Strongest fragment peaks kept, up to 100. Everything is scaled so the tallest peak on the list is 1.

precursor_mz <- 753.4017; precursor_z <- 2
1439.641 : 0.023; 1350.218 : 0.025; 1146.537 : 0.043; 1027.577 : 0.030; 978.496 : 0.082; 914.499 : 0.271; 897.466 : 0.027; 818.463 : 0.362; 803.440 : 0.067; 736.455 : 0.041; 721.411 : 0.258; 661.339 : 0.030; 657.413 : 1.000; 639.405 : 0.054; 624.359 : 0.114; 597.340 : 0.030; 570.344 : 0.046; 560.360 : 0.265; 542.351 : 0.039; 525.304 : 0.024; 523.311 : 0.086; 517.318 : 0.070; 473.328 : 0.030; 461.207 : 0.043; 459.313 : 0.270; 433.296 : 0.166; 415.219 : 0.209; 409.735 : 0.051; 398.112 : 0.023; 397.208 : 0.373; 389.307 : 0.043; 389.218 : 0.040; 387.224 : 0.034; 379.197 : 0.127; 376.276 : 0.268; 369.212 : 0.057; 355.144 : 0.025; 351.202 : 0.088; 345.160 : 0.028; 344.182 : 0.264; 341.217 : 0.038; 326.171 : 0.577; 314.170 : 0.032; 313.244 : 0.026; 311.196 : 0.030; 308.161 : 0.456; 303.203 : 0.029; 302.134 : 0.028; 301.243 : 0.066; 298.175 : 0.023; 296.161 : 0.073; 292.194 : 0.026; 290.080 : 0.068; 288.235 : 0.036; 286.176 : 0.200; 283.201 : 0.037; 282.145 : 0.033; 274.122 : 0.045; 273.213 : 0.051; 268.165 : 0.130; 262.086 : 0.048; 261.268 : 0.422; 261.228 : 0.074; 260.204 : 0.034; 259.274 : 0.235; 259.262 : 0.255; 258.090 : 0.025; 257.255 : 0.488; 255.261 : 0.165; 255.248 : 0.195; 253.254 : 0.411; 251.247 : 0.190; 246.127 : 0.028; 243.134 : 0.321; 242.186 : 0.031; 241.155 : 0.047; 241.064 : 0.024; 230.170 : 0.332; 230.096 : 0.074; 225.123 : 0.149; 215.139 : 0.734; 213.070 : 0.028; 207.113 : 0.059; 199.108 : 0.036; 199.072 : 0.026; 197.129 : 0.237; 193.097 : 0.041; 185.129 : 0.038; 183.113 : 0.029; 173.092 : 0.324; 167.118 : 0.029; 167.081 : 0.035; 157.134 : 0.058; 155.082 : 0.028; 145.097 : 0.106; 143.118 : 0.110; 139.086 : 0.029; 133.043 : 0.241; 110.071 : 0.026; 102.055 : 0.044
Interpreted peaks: 657.413 is y4-CH4SO, 215.139 is a2, 326.171 is b3-H2O, 397.208 is b4-H2O, 818.463 is y5, 230.170 is whole tag, 243.134 is b2, 914.499 is y6-CH4SO, 459.313 is y2-CH4SO, 376.276 is y1, 560.360 is y3-CH4SO, 344.182 is b3, 721.411 is y4, 133.043 is imm C(cam), 415.219 is b4, 286.176 is internal ITA, 225.123 is b2-H2O, 268.165 is internal ITA-H2O, 624.359 is y3, 523.311 is y2, 978.496 is y6, 296.161 is internal PPT, 409.735 is y5(2+), 102.055 is a1, 387.224 is a4, 1027.577 is y7-CH4SO, 345.160 is internal ALC(+57.02), 355.144 is internal C(+57.02)PP
Proposed peptide: EITALC(+57.02)PPTM(+15.99)K(+229.16)
Posterior probability: 0.99
Elemental formula: C62[13C]4H113N14[15N]O20S2 | Precursor mass error: +3.7 ppm | Intensity explained: 52% | Cleavages seen: 9 of 10 | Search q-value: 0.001 | Species: Mytilus galloprovincialis | Measured neutral mass: 1504.789 Da | Residues whose order the peaks leave open: E1-I2

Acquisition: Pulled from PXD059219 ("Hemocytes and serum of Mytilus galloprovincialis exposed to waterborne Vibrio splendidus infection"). Source species: Mytilus galloprovincialis. Recorded for this sample: run type: fraction series; material: hemocytes; tmt mix: 5 control and 5 Vibrio splendidus infected pools; fraction: high pH fraction 4. The proteins had been digested by trypsin. Mass spectrometer used: LTQ Orbitrap Elite.